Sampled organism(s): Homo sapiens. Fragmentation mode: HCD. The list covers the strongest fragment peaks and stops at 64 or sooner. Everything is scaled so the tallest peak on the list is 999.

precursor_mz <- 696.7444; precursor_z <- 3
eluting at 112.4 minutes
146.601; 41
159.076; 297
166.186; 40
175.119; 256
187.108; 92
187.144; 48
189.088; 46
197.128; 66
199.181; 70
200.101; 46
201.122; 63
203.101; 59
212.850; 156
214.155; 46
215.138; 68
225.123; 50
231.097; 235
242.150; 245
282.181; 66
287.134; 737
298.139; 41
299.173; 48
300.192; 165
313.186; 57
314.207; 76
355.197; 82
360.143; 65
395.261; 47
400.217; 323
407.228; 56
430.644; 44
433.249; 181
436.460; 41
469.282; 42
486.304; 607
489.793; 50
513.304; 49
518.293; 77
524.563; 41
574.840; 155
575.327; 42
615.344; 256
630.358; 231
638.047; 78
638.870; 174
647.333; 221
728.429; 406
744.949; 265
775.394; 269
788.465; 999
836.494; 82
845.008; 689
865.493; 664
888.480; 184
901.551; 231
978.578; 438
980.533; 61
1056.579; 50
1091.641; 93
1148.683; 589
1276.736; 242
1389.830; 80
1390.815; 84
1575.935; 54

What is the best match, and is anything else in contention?
SAQLLSVLQGLLHLEPTLR (very high)

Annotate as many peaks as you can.
788.465 is y14++, 287.134 is b3+, 845.008 is y15++, 865.493 is y7+, 486.304 is y4+, 1148.683 is y10+, 978.578 is y8+, 728.429 is y6+, 400.217 is b4+, 159.076 is b2+, 744.949 is y13++, 615.344 is y5+, 175.119 is y1+, 242.150 is int(QL), 1276.736 is y11+, 630.358 is y11-NH3++, 901.551 is y16++, 433.249 is y7++, 638.870 is y11++, 300.192 is int(LSV), 574.840 is y10++, 1091.641 is y9+, 187.108 is int(SV), 836.494 is y15-NH3++, 1389.830 is y12+, 314.207 is int(LLS), 215.138 is int(TL), 282.181 is int(LSV-H2O), 197.128 is int(TL-H2O), 201.122 is int(LS), 980.533 is b10-NH3+, 313.186 is int(AQL), 1575.935 is y14+, 489.793 is y8++, 513.304 is b5+, 187.144 is int(TL-CO), 299.173 is y5-H2O++, 200.101 is int(AQ), 214.155 is int(QL-CO), 469.282 is y4-NH3+

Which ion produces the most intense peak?
The m/z 788.465 peak is y14++, meaning the last 14 residues (SVLQGLLHLEPTLR), charge 2+.

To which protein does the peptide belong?
Inverted formin-2 (INF2, Q27J81), residues 288 to 306.

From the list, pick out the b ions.
b2, b3, b4 and b5.